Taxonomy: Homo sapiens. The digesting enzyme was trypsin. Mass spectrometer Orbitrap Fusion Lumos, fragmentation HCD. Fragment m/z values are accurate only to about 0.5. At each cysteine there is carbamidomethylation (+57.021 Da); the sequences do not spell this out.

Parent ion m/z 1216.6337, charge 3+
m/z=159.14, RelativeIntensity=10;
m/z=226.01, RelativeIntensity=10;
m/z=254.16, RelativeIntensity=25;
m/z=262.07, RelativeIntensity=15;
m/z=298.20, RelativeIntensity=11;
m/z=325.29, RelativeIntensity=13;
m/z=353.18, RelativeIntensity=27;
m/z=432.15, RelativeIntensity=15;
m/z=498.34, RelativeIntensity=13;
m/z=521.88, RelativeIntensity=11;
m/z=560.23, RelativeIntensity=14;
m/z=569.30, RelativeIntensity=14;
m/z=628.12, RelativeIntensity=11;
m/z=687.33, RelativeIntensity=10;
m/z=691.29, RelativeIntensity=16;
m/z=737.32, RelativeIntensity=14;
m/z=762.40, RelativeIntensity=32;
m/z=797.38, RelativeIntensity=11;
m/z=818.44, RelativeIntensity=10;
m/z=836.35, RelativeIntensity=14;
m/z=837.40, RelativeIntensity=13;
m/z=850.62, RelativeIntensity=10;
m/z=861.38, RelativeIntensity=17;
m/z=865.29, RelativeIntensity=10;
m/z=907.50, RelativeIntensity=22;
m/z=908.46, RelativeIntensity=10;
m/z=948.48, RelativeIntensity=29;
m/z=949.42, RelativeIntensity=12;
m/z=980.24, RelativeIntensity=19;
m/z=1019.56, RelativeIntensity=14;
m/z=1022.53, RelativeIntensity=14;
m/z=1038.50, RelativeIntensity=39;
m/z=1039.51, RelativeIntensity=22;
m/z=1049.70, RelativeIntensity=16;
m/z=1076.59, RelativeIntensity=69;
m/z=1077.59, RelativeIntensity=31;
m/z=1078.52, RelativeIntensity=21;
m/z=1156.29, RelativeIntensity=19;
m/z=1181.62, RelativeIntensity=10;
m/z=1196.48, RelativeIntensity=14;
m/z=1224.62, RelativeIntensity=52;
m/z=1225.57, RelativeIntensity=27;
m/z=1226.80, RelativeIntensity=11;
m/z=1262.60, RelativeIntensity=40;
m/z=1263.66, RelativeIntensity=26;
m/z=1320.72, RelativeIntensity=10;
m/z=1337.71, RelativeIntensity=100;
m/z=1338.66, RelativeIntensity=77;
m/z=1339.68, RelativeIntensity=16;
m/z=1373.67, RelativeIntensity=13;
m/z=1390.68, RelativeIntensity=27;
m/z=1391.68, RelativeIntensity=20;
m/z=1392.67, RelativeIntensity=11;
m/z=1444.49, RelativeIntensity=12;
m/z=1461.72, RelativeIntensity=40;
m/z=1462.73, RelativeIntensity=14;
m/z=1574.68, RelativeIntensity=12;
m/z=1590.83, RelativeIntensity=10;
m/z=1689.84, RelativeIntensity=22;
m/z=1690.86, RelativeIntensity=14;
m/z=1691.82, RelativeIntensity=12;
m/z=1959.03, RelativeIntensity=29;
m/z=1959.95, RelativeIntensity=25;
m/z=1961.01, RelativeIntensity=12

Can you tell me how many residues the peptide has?
Number of residues: 35.

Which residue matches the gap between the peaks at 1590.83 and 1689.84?
Spacing 99.01 -> valine (V), residue mass 99.07.

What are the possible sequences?
ALEQGHTVAMWIPGVVPLSSLAQWGASVAMQAVSR (0.99)

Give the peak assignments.
159.14 = W immonium, 262.07 = y2, 432.15 = y4, 560.23 = y5, 691.29 = y6, 737.32 = b7, 762.40 = y7, 818.44 = b8-H2O, 836.35 = b8, 861.38 = y8, 907.50 = b9, 908.46 = b9 13C, 948.48 = y9, 949.42 = y9 13C, 980.24 = y19 2+, 1019.56 = y10, 1038.50 = b10, 1039.51 = b10 13C, 1076.59 = y11, 1077.59 = y11 13C, 1156.29 = y23 2+, 1224.62 = b11, 1225.57 = b11 13C, 1262.60 = y12, 1263.66 = y12 13C, 1320.72 = b12-NH3, 1337.71 = b12, 1338.66 = b12 13C, 1373.67 = y13-NH3, 1390.68 = y13, 1391.68 = y13 13C, 1461.72 = y14, 1462.73 = y14 13C, 1574.68 = y15, 1590.83 = b15, 1689.84 = b16, 1690.86 = b16 13C, 1959.03 = y19, 1959.95 = y19 13C

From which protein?
Perilipin-1 (PLIN1, O60240), residues 240 to 274.